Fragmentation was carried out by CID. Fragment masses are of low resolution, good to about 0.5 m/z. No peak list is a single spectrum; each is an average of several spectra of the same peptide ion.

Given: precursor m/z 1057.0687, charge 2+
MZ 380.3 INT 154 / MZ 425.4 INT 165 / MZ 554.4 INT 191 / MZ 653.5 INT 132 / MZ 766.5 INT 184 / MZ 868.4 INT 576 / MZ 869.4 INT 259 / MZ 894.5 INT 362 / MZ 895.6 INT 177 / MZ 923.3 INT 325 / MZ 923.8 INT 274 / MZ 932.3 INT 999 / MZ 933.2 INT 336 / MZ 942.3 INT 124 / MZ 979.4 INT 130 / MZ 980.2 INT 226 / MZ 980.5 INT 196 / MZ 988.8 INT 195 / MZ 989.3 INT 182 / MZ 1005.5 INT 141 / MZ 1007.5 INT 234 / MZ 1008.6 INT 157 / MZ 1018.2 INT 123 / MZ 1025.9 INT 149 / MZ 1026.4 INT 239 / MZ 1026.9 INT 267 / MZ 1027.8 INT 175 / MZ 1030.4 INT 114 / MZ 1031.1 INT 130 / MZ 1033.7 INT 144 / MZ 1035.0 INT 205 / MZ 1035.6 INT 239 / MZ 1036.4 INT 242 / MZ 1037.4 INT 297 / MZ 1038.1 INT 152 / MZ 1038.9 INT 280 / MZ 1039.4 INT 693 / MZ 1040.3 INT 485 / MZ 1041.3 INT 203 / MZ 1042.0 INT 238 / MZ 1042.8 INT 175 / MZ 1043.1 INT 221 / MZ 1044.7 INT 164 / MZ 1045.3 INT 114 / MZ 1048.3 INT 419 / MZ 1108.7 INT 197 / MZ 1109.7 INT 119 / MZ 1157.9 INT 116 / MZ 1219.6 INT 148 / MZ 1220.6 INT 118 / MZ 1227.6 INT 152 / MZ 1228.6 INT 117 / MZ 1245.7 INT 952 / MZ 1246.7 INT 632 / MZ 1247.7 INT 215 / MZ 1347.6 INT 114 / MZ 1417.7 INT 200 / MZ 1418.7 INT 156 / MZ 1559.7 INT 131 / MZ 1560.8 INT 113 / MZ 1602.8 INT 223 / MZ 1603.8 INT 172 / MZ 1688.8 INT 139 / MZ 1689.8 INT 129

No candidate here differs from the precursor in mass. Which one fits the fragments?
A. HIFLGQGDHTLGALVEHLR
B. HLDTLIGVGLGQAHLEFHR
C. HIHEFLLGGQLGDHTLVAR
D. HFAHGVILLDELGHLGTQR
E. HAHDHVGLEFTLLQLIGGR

A (HIFLGQGDHTLGALVEHLR). Totals of matched b and y ions: 18 for A, 3 for B, 6 for C, 1 for D and 3 for E.

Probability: 99%
Peak identities: {"y4": 554.4, "y6": 766.5, "b8": 868.4, "b8 13C": 869.4, "y8": 894.5, "y8 13C": 895.6, "y17++": 932.3, "y18++": 988.8, "b9": 1005.5, "y9": 1007.5, "y9 13C": 1008.6, "p-H2O++": 1048.3, "y10": 1108.7, "y10 13C": 1109.7, "b11": 1219.6, "b11 13C": 1220.6, "y11": 1245.7, "y11 13C": 1246.7, "b13": 1347.6, "y13": 1417.7, "y13 13C": 1418.7, "b15": 1559.7, "b15 13C": 1560.8, "y15": 1602.8, "y15 13C": 1603.8, "b16": 1688.8, "b16 13C": 1689.8}